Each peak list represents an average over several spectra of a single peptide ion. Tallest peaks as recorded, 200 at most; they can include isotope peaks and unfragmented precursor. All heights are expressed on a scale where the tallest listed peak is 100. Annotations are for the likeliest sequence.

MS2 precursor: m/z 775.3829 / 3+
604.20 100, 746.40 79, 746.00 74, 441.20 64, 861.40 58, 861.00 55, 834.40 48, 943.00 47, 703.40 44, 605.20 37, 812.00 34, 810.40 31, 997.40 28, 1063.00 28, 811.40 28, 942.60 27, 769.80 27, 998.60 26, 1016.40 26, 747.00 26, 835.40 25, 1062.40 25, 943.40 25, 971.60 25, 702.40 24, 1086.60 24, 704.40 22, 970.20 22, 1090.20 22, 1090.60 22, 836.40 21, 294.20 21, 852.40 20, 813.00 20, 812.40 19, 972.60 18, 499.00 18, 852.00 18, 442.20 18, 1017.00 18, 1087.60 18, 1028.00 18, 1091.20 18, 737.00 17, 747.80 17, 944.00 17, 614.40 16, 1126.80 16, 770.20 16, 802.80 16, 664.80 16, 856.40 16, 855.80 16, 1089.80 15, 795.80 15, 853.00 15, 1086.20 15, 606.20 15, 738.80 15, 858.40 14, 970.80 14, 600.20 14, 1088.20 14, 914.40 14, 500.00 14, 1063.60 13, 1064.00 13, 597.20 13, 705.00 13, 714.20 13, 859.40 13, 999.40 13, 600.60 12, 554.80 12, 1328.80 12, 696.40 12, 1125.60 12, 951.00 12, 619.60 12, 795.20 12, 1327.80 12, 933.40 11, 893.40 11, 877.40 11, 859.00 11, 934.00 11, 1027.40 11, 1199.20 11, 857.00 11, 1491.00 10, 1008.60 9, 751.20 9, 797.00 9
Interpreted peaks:
y(2) 294.20
y(3) 441.20
y(4) 604.20
y(5) 703.40
y(6) 834.40
y(7) 997.40
y(8) 1125.60
y(15)(2+) 970.80
b(6) 614.40
b(8) 858.40
b(9) 971.60
b(10) 1086.60
b(11)(2+) 600.60
b(12) 1327.80
b(13)(2+) 746.00
b(15)(2+) 861.40
b(16)(2+) 942.60
b(18)(2+) 1089.80
y(3) isotope 442.20
y(4) isotope 605.20
y(5) isotope 704.40
y(6) isotope 835.40
b(9) isotope 972.60
b(10) isotope 1087.60
Assignment: VTAINDPFIDLQYMVYM[Oxidation]FK
Estimated confidence: 99%
Runners-up: none found
PTMs: oxidation on M17
Chemical formula: C109H162N22O30S2
Monoisotopic mass: 2323.1269 Da
Intensity explained: 37%
Bond coverage: 13 of 18
From protein: Glyceraldehyde-3-phosphate dehydrogenase 2 (gapdh-2, Q5MJ86)

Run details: Derived from Danio rerio. The spectra were recorded with CID fragmentation. MS2 resolution: low (0.5 m/z tolerance).